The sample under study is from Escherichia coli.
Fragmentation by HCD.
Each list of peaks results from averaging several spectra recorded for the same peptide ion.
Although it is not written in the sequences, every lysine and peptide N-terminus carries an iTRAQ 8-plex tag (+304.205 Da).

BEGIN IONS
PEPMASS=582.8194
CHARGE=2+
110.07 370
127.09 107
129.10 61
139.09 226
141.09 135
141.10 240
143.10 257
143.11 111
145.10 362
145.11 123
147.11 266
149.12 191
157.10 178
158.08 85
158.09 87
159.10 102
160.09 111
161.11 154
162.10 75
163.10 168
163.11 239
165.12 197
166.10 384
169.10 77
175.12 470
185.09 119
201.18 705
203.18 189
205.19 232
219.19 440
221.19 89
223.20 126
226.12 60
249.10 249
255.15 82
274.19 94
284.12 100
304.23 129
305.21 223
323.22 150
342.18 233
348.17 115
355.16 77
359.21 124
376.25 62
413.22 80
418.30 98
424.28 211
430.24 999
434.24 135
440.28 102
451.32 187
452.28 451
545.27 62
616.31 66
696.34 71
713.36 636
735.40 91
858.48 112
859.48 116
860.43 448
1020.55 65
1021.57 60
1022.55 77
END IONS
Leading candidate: FPADAPSR
How sure: secure
Mods: only the fixed ones | Chemical formula: C45[13C]7H81N14[15N]O15 | Matched intensity: 32% | Cleavages seen: 6 of 7 | Source protein: Ribosomal RNA large subunit methyltransferase M (rlmM, P0ADR6) | Location: 180-187 | Organism: Escherichia coli | Residues the ladder does not order: P6-S7
Matched peaks: y_4 430.24, y_7 713.36, y_1 175.12, b_1 452.28, y_3-NH3 342.18, tag ion 305.21, a_1 424.28, y_3 359.21, int(PAD) 284.12, b_4 735.40, y_1-NH3 158.09, y_4-NH3 413.22, int(PADA) 355.16, y_7-NH3 696.34, y_6 616.31, y_5 545.27